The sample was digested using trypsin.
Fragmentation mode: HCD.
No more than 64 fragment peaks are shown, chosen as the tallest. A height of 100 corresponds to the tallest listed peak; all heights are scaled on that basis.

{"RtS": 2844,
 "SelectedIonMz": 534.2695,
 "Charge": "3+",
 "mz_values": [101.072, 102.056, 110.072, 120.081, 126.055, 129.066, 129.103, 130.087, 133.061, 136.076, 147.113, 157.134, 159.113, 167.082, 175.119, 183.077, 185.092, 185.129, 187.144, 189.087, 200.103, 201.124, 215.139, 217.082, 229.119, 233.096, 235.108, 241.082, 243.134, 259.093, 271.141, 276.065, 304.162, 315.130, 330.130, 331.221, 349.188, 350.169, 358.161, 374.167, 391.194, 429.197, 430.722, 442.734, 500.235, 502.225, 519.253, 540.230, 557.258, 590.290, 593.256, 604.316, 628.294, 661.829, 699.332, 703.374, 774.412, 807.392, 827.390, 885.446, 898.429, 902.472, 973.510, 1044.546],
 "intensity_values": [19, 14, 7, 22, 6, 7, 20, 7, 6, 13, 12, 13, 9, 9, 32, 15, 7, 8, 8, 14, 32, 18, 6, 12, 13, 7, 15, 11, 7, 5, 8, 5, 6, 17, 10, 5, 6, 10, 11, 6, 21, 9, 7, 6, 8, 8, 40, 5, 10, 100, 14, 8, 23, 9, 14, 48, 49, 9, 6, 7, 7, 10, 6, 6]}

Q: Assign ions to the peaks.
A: 175.119 -> y1 | 304.162 -> y2 | 391.194 -> y3 | 519.253 -> y4 | 590.290 -> y5 | 703.374 -> y6 | 774.412 -> y7 | 902.472 -> y8 | 973.510 -> y9 | 1044.546 -> y10 | 200.103 -> b2 | 315.130 -> b3 | 557.258 -> b5 | 628.294 -> b6 | 699.332 -> b7 | 827.390 -> b8 | 898.429 -> b9 | 374.167 -> y3-NH3 | 502.225 -> y4-NH3 | 885.446 -> y8-NH3 | 442.734 -> y8-H2O++ | 183.077 -> b2-NH3 | 540.230 -> b5-NH3 | 157.134 -> int(AL-CO) | 185.129 -> int(AL) | 189.087 -> int(SE-CO) | 201.124 -> int(DL-CO) | 215.139 -> int(LE-CO) | 217.082 -> int(SE) | 229.119 -> int(DL) | 243.134 -> int(LE) | 271.141 -> int(AAQ) | 358.161 -> int(DLE) | 429.197 -> int(DLEA) | 101.072 -> immonium Q | 102.056 -> immonium E

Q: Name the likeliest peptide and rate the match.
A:
* AQDLEAAQALAQSER (very high, 99%)